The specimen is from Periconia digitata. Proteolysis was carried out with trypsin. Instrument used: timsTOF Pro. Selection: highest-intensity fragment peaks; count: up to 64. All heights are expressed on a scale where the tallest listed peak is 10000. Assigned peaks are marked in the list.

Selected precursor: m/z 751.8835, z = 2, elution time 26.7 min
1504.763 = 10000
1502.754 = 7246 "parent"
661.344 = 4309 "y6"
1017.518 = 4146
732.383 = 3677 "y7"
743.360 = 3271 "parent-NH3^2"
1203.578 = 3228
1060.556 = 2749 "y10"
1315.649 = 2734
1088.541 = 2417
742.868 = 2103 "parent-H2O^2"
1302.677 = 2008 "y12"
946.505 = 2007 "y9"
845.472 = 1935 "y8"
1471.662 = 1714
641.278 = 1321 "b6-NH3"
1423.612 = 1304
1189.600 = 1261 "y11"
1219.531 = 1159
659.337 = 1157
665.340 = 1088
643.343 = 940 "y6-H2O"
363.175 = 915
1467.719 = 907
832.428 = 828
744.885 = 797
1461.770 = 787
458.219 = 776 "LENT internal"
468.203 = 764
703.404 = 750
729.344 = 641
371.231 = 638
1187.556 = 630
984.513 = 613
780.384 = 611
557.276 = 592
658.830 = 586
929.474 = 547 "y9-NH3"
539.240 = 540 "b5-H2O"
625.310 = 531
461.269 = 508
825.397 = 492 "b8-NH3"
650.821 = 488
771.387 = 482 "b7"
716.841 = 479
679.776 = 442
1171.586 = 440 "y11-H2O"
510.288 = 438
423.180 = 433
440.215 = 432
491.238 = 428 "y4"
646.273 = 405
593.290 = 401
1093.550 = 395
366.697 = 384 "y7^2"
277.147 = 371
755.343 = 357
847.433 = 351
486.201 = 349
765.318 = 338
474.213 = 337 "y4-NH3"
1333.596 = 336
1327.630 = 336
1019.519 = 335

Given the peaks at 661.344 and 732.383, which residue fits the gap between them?
Observed 71.039, residue mass 71.037, matched to alanine (A).

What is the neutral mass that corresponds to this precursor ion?
1501.752 Da, calculated as (m/z − 1.00728) × 2.

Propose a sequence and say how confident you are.
AELENTIAGLQSEK
Chance of being right: 99%
Could also be: none close

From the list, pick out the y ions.
y4, y6, y7, y8, y9, y10, y11 and y12.